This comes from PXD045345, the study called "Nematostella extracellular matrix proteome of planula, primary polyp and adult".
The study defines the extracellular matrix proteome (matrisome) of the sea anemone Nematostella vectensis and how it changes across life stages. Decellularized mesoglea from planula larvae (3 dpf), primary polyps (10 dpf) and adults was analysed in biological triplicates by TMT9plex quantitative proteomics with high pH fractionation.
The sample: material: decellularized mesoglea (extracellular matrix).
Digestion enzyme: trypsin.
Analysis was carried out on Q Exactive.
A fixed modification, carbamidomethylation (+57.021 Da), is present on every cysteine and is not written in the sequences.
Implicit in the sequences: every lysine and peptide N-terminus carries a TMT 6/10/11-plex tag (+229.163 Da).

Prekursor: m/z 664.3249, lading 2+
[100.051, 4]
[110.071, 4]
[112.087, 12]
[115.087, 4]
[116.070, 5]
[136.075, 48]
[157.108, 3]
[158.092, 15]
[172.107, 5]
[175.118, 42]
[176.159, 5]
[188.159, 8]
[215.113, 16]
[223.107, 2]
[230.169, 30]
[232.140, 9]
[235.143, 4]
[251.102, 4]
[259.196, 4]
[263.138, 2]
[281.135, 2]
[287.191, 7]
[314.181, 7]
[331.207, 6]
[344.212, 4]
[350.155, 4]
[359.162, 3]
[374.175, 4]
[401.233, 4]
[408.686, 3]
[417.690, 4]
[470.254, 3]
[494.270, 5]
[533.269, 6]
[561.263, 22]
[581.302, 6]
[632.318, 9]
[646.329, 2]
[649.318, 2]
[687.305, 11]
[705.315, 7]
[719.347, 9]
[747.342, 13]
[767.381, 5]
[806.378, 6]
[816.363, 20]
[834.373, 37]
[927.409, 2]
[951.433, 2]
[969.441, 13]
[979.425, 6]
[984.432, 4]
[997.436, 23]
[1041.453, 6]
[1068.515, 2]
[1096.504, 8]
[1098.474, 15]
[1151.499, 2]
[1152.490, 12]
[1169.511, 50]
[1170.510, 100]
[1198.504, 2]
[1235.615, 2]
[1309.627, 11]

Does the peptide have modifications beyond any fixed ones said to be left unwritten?
None.

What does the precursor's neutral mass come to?
The neutral mass is 1326.635 Da, from (m/z − 1.00728) × 2.

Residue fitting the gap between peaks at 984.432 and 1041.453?
They sit 57.021 apart, and that matches glycine (G) (residue mass 57.021).

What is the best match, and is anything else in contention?
GGGCWSYVGR [99%]

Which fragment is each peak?
| m/z | ion |
|---|---|
| 112.087 | immonium R-NH3 |
| 136.075 | immonium Y |
| 157.108 | y(1)-H2O |
| 158.092 | y(1)-NH3 |
| 175.118 | y(1) |
| 215.113 | y(2)-NH3 |
| 223.107 | internal SY-CO |
| 230.169 | cleaved tag |
| 232.140 | y(2) |
| 235.143 | internal YV-CO |
| 251.102 | internal SY |
| 259.196 | a(1) |
| 263.138 | internal YV |
| 287.191 | b(1) |
| 314.181 | y(3)-NH3 |
| 331.207 | y(3) |
| 344.212 | b(2) |
| 401.233 | b(3) |
| 494.270 | y(4) |
| 533.269 | a(4) |
| 561.263 | b(4) |
| 581.302 | y(5) |
| 719.347 | a(5) |
| 747.342 | b(5) |
| 767.381 | y(6) |
| 806.378 | a(6) |
| 816.363 | b(6)-H2O |
| 834.373 | b(6) |
| 927.409 | y(7) |
| 969.441 | a(7) |
| 979.425 | b(7)-H2O |
| 984.432 | y(8) |
| 997.436 | b(7) |
| 1041.453 | y(9) |
| 1068.515 | a(8) |
| 1096.504 | b(8) |

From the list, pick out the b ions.
b1, b2, b3, b4, b5, b6, b7 and b8.

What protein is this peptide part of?
Metalloendopeptidase (NEMVEDRAFT_v1g124608, A7SNB7), residues 34 to 43.

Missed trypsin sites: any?
None present.